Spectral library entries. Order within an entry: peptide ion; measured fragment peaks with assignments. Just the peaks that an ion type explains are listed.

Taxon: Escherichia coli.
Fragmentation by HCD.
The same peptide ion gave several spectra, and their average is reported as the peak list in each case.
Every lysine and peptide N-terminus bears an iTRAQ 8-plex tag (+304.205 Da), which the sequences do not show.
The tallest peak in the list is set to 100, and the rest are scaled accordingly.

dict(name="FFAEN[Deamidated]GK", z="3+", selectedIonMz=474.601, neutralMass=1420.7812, peaks={102.0555: (40, "imm(E)"), 173.0925: (9, "internal AE-CO"), 191.1178: (10, "internal FA-CO"), 201.0874: (11, "internal AE"), 219.1131: (6, "internal FA"), 254.6728: (8, "y(2)++"), 305.2099: (25, "cleaved tag"), 424.2845: (19, "a(1)"), 451.3221: (19, "y(1)"), 452.2786: (100, "b(1)"), 508.3372: (35, "y(2)"), 571.3541: (19, "a(2)"), 599.3471: (45, "b(2)"), 623.3645: (27, "y(3)"), 642.3898: (7, "a(3)"), 670.3871: (19, "b(3)"), 734.3981: (8, "y(4)-H2O"), 752.4080: (6, "y(4)")})
Estimated confidence: 99%